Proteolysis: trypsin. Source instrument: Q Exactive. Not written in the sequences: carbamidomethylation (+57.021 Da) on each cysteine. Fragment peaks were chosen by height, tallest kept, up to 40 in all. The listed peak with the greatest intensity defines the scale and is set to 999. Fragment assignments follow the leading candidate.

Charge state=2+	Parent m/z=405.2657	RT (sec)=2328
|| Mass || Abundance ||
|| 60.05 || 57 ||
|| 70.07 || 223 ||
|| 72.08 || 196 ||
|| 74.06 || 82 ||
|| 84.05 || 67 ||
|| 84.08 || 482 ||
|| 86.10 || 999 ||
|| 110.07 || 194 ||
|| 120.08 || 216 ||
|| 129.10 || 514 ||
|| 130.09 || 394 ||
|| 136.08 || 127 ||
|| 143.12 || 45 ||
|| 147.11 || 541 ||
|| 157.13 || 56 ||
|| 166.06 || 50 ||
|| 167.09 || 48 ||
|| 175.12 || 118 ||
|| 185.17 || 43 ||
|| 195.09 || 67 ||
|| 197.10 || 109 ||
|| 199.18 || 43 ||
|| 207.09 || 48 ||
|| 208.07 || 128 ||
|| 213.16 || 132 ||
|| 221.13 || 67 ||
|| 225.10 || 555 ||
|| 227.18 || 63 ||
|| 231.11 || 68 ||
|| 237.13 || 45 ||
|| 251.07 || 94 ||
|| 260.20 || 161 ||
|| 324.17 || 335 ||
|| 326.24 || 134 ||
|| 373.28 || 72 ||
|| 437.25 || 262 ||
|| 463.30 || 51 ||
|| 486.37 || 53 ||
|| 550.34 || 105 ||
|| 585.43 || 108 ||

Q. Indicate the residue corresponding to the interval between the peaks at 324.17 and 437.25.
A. The interval measures 113.08 and matches leucine or isoleucine (L/I), residue mass 113.08.

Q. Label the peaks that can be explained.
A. 147.11 is y1 | 260.20 is y2 | 373.28 is y3 | 486.37 is y4 | 585.43 is y5 | 225.10 is b2 | 324.17 is b3 | 437.25 is b4 | 550.34 is b5 | 129.10 is y1-H2O | 130.09 is y1-NH3 | 207.09 is b2-H2O | 60.05 is a1 | 197.10 is a2 | 185.17 is VI-CO internal | 199.18 is IL-CO internal | 213.16 is VI internal | 227.18 is IL internal | 237.13 is HV internal | 326.24 is VIL internal | 463.30 is HVIL internal | 72.08 is imm(V) | 84.08 is imm(K-NH3) | 86.10 is imm(L/I) | 110.07 is imm(H)

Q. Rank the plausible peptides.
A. SHVILLK
Posterior probability: 98%